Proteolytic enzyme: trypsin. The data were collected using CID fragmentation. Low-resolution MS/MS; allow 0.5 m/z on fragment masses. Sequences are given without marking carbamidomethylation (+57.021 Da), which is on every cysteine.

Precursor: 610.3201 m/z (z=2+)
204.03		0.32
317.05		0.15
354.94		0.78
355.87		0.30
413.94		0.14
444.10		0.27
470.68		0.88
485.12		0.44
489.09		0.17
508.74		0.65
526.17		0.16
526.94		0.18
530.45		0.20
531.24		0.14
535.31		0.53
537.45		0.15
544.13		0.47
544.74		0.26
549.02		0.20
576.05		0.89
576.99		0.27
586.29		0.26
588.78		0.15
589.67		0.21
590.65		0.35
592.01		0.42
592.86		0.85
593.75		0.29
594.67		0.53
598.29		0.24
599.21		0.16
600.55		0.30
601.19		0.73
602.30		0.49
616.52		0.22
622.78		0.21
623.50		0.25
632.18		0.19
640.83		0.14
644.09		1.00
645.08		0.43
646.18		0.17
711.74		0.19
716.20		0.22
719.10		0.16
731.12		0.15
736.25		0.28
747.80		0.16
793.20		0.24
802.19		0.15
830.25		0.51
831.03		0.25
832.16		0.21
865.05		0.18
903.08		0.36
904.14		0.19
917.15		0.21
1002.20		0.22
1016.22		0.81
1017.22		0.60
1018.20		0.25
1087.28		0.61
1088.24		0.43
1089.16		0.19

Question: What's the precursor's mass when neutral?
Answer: 1218.626 Da, calculated as (m/z − 1.00728) × 2.

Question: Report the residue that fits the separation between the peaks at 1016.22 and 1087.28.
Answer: The gap equals 71.06 and corresponds to alanine (A), which has a residue mass of 71.04.

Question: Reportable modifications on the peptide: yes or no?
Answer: No modifications to list.

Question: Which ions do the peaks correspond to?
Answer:
mz,ion
204.03,y2 +AN
317.05,y3 +I
489.09,y5 +TA
576.05,y6 +S
644.09,b5
731.12,b6 +S
903.08,b8 +TA
1016.22,b9 +I
508.74,b9++
1087.28,b10 +A
544.13,b10++
601.19,prec-H2O++
576.99,y6 M+1
645.08,b5 M+1
904.14,b8 M+1
1017.22,b9 M+1
1088.24,b10 M+1

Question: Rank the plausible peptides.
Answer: KWDTISTAIAN
ID confidence: confident, 99%